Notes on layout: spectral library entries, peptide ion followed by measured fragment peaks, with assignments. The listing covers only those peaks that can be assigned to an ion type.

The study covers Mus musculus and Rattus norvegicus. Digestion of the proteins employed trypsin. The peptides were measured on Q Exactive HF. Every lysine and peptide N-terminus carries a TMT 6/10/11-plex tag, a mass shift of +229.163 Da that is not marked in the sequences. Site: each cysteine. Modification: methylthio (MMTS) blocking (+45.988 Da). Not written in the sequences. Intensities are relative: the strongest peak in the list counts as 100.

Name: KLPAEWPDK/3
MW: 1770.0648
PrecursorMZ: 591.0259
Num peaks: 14
159.091 13 immonium W
230.169 100 cleaved tag
294.216 7 b1 2+
350.758 13 b2 2+
376.273 34 y1
434.802 8 b4 2+
491.299 7 y2
499.323 31 b5 2+
587.425 13 b1
588.352 37 y3
700.507 6 b2
774.427 8 y4
997.642 9 b5
1071.559 7 y7
P(correct): 99%

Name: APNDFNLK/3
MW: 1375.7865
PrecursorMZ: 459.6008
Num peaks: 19
120.080 100 immonium F
212.101 3 int. PN
230.169 56 cleaved tag
262.117 2 int. FN
273.211 23 a1
301.205 58 b1
327.128 4 int. PND
376.273 54 y1
398.258 2 b2
484.305 4 a3
489.357 23 y2
512.300 18 b3
586.373 19 y3-NH3
603.399 23 y3
610.301 4 b4-NH3
627.326 71 b4
733.439 2 y4-NH3
774.394 6 b5
888.435 7 b6
P(correct): 99%